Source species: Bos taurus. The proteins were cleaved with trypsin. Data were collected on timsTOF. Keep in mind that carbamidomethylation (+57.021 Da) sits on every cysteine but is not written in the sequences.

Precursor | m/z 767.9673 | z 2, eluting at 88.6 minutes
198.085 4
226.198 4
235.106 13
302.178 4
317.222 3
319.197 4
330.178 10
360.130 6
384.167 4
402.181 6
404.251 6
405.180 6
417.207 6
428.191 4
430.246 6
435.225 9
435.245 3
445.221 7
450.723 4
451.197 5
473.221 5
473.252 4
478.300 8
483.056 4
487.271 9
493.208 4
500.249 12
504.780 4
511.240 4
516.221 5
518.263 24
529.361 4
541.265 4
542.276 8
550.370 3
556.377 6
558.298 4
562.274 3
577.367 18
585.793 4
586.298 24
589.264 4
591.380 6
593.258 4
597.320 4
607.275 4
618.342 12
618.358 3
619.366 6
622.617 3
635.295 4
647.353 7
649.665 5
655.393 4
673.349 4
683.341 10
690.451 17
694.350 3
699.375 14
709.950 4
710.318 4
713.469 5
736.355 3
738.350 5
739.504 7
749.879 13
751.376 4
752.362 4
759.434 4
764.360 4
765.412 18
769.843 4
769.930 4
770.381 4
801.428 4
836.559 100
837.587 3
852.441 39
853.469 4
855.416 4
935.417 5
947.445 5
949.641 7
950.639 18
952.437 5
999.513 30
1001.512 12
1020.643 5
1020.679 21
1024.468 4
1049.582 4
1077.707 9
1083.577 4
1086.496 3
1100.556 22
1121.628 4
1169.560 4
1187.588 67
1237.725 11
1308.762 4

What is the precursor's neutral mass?
Take the m/z, subtract 1.00728, multiply what remains by 2, and you get 1533.920 Da.

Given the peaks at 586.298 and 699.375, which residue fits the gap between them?
For a gap of 113.077, the match is leucine or isoleucine (L/I), with residue mass 113.084.

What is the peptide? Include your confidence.
LIACGALPPLVAVLK (confidence 0.99)

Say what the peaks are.
  360.130 internal ACGA
  402.181 internal IACG
  478.300 internal PPLVA
  529.361 y5
  577.367 internal PPLVAV
  586.298 b6
  619.366 y12++
  699.375 b7
  739.504 y7
  836.559 y8
  949.641 y9
  1020.679 y10
  1077.707 y11
  1237.725 y12
  1308.762 y13
Probably mixed in: FSISTFSFVDSVAK (2+, m/z 767.89): b2 235.106, y6 618.342, y7 765.412, y8 852.441, y9 999.513, y10 1100.556, y11 1187.588